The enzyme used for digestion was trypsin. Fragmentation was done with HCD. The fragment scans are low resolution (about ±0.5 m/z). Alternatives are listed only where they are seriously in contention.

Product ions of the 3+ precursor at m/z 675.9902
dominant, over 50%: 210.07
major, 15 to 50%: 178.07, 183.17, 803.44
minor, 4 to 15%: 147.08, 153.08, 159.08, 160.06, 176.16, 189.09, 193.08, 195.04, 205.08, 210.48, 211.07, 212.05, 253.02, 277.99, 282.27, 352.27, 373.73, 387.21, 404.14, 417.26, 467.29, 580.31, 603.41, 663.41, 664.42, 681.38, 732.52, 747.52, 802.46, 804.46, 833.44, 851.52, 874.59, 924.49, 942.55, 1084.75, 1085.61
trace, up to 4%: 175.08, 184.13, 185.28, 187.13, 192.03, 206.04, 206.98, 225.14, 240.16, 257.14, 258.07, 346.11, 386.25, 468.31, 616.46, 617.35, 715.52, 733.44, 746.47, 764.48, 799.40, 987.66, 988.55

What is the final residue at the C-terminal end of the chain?
Lysine, i.e. K.

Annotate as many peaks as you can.
  147.08 y1
  225.14 a2
  253.02 b2
  352.27 b3
  386.25 y3-H2O
  467.29 b4
  468.31 b4 isotope
  580.31 b5
  603.41 y5
  663.41 b6-H2O
  664.42 b6-H2O isotope
  681.38 b6
  732.52 y6
  733.44 y6 isotope
  764.48 b7-H2O
  803.44 y7
  804.46 y7 isotope
  874.59 y8
  924.49 b8-H2O
  942.55 b8
  987.66 y9
  1084.75 y10
  1085.61 y10 isotope

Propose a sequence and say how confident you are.
DHVDLTTC[+57.0215]PLAAEAQQEK
Confidence: almost certain
Alternatives: none close

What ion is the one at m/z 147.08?
The ion at m/z 147.08 is y1, corresponding to the last residue (K), charge 1+.

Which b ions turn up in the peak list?
b2, b3, b4, b5, b6 and b8.